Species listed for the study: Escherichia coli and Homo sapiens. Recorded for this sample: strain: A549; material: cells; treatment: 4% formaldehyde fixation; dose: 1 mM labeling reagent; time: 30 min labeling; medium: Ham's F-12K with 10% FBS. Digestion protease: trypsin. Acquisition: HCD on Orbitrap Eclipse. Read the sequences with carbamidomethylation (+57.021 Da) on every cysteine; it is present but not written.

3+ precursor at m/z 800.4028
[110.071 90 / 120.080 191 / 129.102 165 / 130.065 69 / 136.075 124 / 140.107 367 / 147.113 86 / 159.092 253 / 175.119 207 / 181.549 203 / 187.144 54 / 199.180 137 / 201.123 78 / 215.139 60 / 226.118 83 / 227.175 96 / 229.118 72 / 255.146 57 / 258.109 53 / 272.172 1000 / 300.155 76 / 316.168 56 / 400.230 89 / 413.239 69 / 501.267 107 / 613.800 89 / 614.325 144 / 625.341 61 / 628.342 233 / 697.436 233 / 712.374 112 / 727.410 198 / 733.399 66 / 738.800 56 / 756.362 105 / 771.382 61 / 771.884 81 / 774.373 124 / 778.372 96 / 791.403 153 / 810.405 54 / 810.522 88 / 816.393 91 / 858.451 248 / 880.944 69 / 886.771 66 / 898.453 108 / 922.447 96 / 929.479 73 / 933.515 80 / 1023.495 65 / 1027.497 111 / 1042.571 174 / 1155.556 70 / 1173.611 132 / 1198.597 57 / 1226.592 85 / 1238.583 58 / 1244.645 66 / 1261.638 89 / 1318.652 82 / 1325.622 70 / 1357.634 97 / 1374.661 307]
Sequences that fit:
  RVPSNASWEQAMK(+56.03)MIINDPR (prob. 90%)
Formula: C103H167N31O31S2; Theoretical neutral mass: 2398.1886 Da; Precursor mass error: -0.8 ppm; Cleavages seen: 12 of 19; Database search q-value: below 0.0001; Organism: Homo sapiens; Neutral mass: 2398.187 Da; Residues whose order the peaks leave open: R1-A6, I16-D18
Fragment annotation:
120.080 b2-NH3++
159.092 imm. W
175.119 y1
199.180 internal II-CO
227.175 internal II
255.146 y2-NH3
258.109 internal EQ
272.172 y2
316.168 internal MK(+56.03)
613.800 b11++
614.325 y5
625.341 b6
712.374 b7
727.410 y6
771.382 b13++
771.884 b13++ iso1
858.451 y7
898.453 b8
1027.497 b9
1042.571 y8
1155.556 b10
1173.611 y9
1198.597 a11
1226.592 b11
1244.645 y10
1357.634 b12